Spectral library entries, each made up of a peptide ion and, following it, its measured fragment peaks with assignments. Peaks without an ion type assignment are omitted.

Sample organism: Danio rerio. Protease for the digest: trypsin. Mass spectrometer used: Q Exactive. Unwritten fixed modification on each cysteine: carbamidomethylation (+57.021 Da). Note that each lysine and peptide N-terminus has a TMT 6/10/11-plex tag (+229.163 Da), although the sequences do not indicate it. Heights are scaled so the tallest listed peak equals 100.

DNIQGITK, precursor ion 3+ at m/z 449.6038
101.072 8 Q immonium
230.170 36 tag ion
345.197 28 b1
376.276 33 y1
431.246 26 a2
459.240 100 b2
477.324 56 y2
544.330 25 a3
572.325 24 b3
590.411 3 y3
647.430 13 y4
700.384 8 b4
757.405 11 b5
Conf.: 0.99